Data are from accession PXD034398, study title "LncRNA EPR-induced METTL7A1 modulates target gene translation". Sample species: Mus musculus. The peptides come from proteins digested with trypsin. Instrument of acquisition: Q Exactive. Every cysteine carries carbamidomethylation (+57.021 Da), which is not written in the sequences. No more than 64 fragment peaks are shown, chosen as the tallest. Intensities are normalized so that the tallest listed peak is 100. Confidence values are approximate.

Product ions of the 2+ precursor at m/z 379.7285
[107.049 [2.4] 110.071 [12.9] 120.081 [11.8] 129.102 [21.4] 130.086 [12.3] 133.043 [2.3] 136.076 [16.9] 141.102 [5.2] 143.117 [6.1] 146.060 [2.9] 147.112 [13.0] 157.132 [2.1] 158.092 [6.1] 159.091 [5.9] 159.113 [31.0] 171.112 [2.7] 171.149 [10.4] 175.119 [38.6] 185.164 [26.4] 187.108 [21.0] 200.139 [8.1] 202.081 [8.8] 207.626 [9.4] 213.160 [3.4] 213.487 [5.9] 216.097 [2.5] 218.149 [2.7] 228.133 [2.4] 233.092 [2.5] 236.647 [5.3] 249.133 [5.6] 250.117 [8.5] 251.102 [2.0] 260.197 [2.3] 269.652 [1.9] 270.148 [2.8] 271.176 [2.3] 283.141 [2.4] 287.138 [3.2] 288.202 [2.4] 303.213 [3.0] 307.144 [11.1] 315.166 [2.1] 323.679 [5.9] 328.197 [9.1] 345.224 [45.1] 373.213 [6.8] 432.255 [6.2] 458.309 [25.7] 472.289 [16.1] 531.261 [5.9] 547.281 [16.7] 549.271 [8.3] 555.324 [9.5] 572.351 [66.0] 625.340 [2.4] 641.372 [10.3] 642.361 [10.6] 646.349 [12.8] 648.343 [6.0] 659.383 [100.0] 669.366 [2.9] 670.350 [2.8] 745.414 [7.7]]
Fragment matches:
m/z 175.119: y1
m/z 288.202: y2
m/z 345.224: y3
m/z 458.309: y4
m/z 572.351: y5
m/z 659.383: y6
m/z 187.108: b2
m/z 158.092: y1-NH3
m/z 271.176: y2-NH3
m/z 328.197: y3-NH3
m/z 555.324: y5-NH3
m/z 641.372: y6-H2O
m/z 642.361: y6-NH3
m/z 283.141: b3-H2O
m/z 159.113: a2
m/z 143.117: int(IG-CO)
m/z 171.112: int(IG)
m/z 200.139: int(NI-CO)
m/z 202.081: int(SN)
m/z 228.133: int(NI)
m/z 315.166: int(SNI)
Proposed peptide: VSNIGLR
Estimated probability: 0.99
Other candidates: none in contention
Formula: C32H59N11O10
Monoisotopic mass: 757.4446 Da
Error: -2.9 ppm
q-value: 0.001
Neutral mass: 757.442 Da
Residues whose order the peaks leave open: none